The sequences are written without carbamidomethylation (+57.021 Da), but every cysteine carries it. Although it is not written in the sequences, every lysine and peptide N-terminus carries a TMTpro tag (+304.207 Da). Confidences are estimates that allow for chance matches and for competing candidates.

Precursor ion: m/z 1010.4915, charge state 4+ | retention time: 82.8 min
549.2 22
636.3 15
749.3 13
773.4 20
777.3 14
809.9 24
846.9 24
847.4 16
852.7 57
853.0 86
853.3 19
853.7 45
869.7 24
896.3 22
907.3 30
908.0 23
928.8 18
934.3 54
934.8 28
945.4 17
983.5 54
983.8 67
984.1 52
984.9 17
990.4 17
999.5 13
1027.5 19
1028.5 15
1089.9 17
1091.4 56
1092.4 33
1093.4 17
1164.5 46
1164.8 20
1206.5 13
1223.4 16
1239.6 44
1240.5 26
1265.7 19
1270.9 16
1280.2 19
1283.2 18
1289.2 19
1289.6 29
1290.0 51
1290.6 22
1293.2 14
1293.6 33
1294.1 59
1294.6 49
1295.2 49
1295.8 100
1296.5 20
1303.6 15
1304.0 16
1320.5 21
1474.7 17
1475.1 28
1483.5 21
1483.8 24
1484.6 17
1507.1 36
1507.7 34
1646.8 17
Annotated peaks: 636.3 is y6; 773.4 is y7; 990.4 is y9; 1091.4 is y10; 1206.5 is y11; 1320.5 is y12; 809.9 is y18 3+; 853.0 is y19 3+; 934.3 is y21 3+; 1507.1 is y23 2+; 1164.5 is y27 3+; 549.2 is b2; 749.3 is b4; 896.3 is b5; 1027.5 is b6; 1239.6 is b8; 1483.8 is b10; 1304.0 is b16 2+; 869.7 is b16 3+; 907.3 is b17 3+; 945.4 is b18 3+; 1475.1 is b19 2+; 983.8 is b19 3+; 1289.2 is b28 3+; 1294.6 is b16-H2O 2+; 1028.5 is b6 isotope; 1092.4 is y10 isotope; 1240.5 is b8 isotope; 1484.6 is b10 isotope
Sequence: EDTVFMPDEDERKEYILNDTGCHYVGAAR (99%)
PTMs: only the fixed ones | Molecular formula: C162[13C]14H270N42[15N]4O58S2 | Calculated monoisotopic mass: 4037.9385 Da | Error: -0.4 ppm | Share of listed intensity explained: 47% | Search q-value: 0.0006 | Source protein: Protein-glutamine gamma-glutamyltransferase 4 (TGM4, A0A5F8AHV0)

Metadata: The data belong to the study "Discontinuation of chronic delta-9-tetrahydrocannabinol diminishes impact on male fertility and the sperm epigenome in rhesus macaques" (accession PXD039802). The biological material was derived from Macaca mulatta. Adult male rhesus macaques consumed daily THC edibles with stepwise dose increases, then stopped THC; each animal served as its own control. Seminal fluid was sampled before THC, at moderate and heavy THC doses, and after discontinuation, and compared by TMT quantitative proteomics. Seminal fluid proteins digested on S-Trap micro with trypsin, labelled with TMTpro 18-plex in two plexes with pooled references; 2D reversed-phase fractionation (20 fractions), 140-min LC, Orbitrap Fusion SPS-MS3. Recorded for this sample: run type: fraction series; material: seminal fluid; mixed conditions: pre-THC, moderate THC, heavy THC and post-discontinuation samples plus pooled reference. The proteins had been digested by trypsin. The mass spectrometer was Orbitrap Fusion. Expect fragment mass errors of up to 0.5 m/z.